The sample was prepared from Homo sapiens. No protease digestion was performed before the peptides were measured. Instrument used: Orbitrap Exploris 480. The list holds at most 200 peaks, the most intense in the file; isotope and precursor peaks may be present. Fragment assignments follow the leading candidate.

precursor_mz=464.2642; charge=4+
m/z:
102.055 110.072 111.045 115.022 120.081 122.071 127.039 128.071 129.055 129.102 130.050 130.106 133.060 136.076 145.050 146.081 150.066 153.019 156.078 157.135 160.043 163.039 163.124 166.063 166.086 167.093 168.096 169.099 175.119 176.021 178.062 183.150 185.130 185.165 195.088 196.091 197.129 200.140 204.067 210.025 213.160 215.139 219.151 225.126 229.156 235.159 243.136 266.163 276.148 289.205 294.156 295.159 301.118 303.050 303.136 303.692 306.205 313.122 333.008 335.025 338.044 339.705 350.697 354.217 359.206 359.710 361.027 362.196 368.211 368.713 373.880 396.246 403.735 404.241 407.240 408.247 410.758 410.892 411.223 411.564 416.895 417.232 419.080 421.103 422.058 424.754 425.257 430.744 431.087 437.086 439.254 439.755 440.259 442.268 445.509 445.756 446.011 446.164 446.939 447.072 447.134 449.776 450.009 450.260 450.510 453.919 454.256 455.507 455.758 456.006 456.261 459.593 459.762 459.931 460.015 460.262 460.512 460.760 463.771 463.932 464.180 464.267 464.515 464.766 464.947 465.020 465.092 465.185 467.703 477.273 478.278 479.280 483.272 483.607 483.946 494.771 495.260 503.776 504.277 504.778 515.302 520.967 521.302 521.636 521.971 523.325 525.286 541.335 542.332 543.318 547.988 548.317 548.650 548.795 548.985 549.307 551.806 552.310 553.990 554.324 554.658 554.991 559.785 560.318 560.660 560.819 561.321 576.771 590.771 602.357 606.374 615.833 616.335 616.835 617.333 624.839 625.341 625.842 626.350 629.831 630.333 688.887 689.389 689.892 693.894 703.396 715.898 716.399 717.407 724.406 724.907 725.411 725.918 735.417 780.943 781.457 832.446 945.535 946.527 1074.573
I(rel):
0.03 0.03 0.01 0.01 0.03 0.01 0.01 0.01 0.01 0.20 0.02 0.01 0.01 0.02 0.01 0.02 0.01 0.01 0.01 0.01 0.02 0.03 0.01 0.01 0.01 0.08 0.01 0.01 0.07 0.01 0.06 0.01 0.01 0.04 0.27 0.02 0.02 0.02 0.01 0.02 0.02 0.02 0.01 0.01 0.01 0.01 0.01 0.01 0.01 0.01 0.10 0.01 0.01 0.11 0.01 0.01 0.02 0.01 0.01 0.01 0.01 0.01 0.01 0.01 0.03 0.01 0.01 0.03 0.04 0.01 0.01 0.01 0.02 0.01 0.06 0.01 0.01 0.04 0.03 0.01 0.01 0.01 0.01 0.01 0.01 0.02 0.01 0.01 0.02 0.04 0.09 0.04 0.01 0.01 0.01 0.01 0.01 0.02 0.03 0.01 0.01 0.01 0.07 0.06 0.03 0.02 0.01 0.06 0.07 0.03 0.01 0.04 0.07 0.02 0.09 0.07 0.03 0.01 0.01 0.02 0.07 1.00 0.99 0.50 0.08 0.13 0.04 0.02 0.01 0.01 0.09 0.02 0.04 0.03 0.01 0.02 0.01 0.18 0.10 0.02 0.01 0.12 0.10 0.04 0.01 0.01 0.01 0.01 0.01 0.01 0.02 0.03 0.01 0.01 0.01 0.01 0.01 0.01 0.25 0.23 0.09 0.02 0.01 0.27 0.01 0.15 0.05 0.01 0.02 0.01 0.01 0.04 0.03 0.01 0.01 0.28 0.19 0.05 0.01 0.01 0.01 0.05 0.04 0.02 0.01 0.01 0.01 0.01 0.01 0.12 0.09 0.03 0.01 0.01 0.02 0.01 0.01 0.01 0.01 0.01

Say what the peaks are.
175.119 -> y1 +R; 403.735 -> y6^2+; 439.254 -> y7^2+ +A; 503.776 -> y8^2+ +E; 560.318 -> y9^2+ +L; 373.880 -> y9^3+; 624.839 -> y10^2+ +E; 416.895 -> y10^3+; 688.887 -> y11^2+ +K; 459.593 -> y11^3+; 724.406 -> y12^2+ +A; 483.272 -> y12^3+; 780.943 -> y13^2+ +L; 520.967 -> y13^3+; 553.990 -> y14^3+ +V; 450.009 -> y15^4+ +H; 195.088 -> b2 +GH; 294.156 -> b3 +V; 407.240 -> b4 +L; 478.278 -> b5 +A; 606.374 -> b6 +K; 303.692 -> b6^2+; 735.417 -> b7 +E; 368.211 -> b7^2+; 424.754 -> b8^2+ +L; 430.744 -> y7-NH3^2+; 494.771 -> y8-H2O^2+; 495.260 -> y8-NH3^2+; 551.806 -> y9-NH3^2+; 615.833 -> y10-H2O^2+; 715.898 -> y12-NH3^2+; 276.148 -> b3-H2O; 717.407 -> b7-H2O; 359.206 -> b7-H2O^2+; 167.093 -> a2; 266.163 -> a3; 459.762 -> parent-H2O^4+; 464.267 -> parent^4+; 157.135 -> int(LA-CO); 185.130 -> int(LA); 185.165 -> int(VL-CO); 200.140 -> int(AK); 213.160 -> int(VL); 215.139 -> int(EL-CO); 225.126 -> int(EL-H2O); 243.136 -> int(EL); 442.268 -> int(LAKE); 102.055 -> imm. E; 110.072 -> imm. H; 120.081 -> imm. F; 168.096 -> a2 isotope; 196.091 -> b2 isotope; 295.159 -> b3 isotope; 359.710 -> b7-H2O^2+ isotope; 368.713 -> b7^2+ isotope; 408.247 -> b4 isotope; 417.232 -> y10^3+ isotope; 425.257 -> b8^2+ isotope; 439.755 -> y7^2+ isotope; 440.259 -> y7^2+ 2nd isotope; 450.260 -> y15^4+ isotope; 450.510 -> y15^4+ 2nd isotope; 459.931 -> y11^3+ isotope; 460.015 -> parent-H2O^4+ isotope; 460.262 -> parent-H2O^4+ 2nd isotope; 460.512 -> parent-H2O^4+ 3rd isotope; 464.515 -> parent^4+ isotope; 464.766 -> parent^4+ 2nd isotope; 465.020 -> parent^4+ 3rd isotope; 479.280 -> b5 isotope; 483.607 -> y12^3+ isotope; 504.277 -> y8^2+ isotope; 504.778 -> y8^2+ 2nd isotope; 521.302 -> y13^3+ isotope; 521.636 -> y13^3+ 2nd isotope; 521.971 -> y13^3+ 3rd isotope; 552.310 -> y9-NH3^2+ isotope; 554.324 -> y14^3+ isotope; 554.658 -> y14^3+ 2nd isotope; 554.991 -> y14^3+ 3rd isotope; 560.819 -> y9^2+ isotope; 561.321 -> y9^2+ 2nd isotope; 616.335 -> y10-H2O^2+ isotope; 616.835 -> y10-H2O^2+ 2nd isotope; 617.333 -> y10-H2O^2+ 3rd isotope; 625.341 -> y10^2+ isotope; 625.842 -> y10^2+ 2nd isotope; 689.389 -> y11^2+ isotope; 689.892 -> y11^2+ 2nd isotope; 716.399 -> y12-NH3^2+ isotope; 724.907 -> y12^2+ isotope; 725.411 -> y12^2+ 2nd isotope; 725.918 -> y12^2+ 3rd isotope

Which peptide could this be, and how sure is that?
- GHVLAKELEAFREAKR: 99%